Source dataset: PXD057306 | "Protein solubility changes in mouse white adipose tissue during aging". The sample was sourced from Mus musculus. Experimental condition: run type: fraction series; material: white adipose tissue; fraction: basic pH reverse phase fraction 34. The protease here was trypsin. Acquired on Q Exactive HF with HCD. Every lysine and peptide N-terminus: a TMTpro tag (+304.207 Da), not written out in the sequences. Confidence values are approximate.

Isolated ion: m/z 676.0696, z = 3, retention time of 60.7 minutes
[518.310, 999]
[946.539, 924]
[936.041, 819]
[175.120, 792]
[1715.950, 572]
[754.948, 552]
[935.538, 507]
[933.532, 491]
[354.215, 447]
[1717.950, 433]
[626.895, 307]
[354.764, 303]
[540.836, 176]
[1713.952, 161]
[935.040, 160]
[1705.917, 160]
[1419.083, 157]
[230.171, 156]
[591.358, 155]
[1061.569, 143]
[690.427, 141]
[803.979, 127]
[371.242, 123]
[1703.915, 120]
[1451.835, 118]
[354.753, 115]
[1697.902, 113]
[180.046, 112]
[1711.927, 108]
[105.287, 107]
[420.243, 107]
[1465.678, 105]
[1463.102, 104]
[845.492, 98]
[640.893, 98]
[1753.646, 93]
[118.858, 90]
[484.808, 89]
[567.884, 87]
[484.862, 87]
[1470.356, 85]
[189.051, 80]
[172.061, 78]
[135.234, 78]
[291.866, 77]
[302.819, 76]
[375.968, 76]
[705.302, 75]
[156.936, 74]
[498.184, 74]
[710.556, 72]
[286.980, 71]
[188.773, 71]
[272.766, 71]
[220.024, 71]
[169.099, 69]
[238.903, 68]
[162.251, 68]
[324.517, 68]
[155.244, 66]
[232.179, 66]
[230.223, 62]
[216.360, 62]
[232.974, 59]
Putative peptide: DKLDTVVEFPVR
Probability correct: 99%
PTMs: only the fixed ones | Chemical formula: C80[13C]14H154N18[15N]4O26 | Theoretical neutral mass: 2025.1756 Da | Precursor error: +5.6 ppm | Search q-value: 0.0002 | Source protein: Ubiquitin carboxyl-terminal hydrolase 4 (Usp4, P35123) | Position in protein: 835-846 | Organism: Mus musculus | Precursor neutral mass: 2025.187 Da | Stretches of unproven order: K2-L3, P10-V11
Ions assigned: 518.310 (y4); 946.539 (y8); 175.120 (y1); 754.948 (b8^2+); 354.215 (y3-NH3); 540.836 (b4^2+); 591.358 (b5^2+); 1061.569 (y9); 690.427 (b7^2+); 803.979 (y11^2+); 371.242 (y3); 420.243 (b1); 845.492 (y7); 640.893 (b6^2+)